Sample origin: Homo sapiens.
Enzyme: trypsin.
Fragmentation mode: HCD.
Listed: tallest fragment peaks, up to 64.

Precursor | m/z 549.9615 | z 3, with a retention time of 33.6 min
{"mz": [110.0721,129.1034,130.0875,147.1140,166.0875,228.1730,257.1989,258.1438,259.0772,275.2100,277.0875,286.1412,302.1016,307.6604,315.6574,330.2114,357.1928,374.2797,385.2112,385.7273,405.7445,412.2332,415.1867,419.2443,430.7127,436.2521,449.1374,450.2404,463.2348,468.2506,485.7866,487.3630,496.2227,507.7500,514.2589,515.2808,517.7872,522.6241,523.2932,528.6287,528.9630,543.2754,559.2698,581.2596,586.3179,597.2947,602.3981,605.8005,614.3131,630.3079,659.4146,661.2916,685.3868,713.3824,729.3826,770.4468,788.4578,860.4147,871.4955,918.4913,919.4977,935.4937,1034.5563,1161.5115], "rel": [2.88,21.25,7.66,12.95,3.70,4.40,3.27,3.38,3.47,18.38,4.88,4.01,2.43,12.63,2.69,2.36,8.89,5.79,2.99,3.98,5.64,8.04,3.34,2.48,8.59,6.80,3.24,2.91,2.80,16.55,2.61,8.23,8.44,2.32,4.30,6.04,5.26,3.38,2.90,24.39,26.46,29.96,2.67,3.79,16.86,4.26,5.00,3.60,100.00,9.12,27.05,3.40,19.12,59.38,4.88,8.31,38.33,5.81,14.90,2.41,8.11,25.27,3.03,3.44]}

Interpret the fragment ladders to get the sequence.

The precursor ion (m/z 549.9615, charge 3+) has a neutral mass of 1646.863 Da.

Series: y; read from: C-terminus; start: water plus a proton (19.018):
y1 147.1140: +128.0962 = K
y2 275.2100: +128.0960 = K
y3 374.2797: +99.0697 = V
y4 487.3630: +113.0833 = L/I
y5 602.3981: +115.0351 = D
y6 659.4146: +57.0165 = G
y7 788.4578: +129.0432 = E
y8 935.4937: +147.0359 = M(+15.99)
y9 1034.5563: +99.0626 = V
Whole peptide (MH+) minus the last y ion: 613.31 = an unassigned stretch

b ladder as read from the N-terminus, with a proton (1.007) as the base:
b 412.2332: +411.2259 = an unassigned stretch
b 543.2754: +131.0422 = M
b 614.3131: +71.0377 = A
b 713.3824: +99.0693 = V
b 860.4147: +147.0323 = M(+15.99)
b 1161.5115: +301.0968 = a gap consistent with D + W

These steps get as far as [gap 411.2259]MAVM(+15.99)EGDLVKK, leaving the gaps open. Each L may be isoleucine.

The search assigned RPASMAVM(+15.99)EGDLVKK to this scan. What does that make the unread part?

- RPAS: calculated 411.223, observed 411.2259
The whole peptide comes to 1646.848 Da, against 1646.863 measured.

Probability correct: 99%
Peak labels: y1-H2O (129.1034); y1-NH3 (130.0875); y1 (147.1140); int(VK) (228.1730); y2-H2O (257.1989); int(M(+15.99)E-H2O) (259.0772); y2 (275.2100); int(M(+15.99)E) (277.0875); int(GDL) (286.1412); int(EGD) (302.1016); b6++ (307.6604); y6++ (330.2114); b7++ (357.1928); y3 (374.2797); int(GDLV) (385.2112); y7-H2O++ (385.7273); b4 (412.2332); int(EGDL) (415.1867); b8++ (430.7127); y8-CH4SO++ (436.2521); int(M(+15.99)EGD) (449.1374); y8++ (468.2506); y9-CH4SO++ (485.7866); y4 (487.3630); a5 (515.2808); y9++ (517.7872); p-CH4SO+++ (528.6287); p-CH4SO+++ isotope (528.9630); b5 (543.2754); b11++ (581.2596); a6 (586.3179); y5 (602.3981); b6 (614.3131); y6 (659.4146); a7 (685.3868); b7 (713.3824); y7-H2O (770.4468); y7 (788.4578); b8 (860.4147); y8-CH4SO (871.4955); y8 (935.4937); y9 (1034.5563); b11 (1161.5115)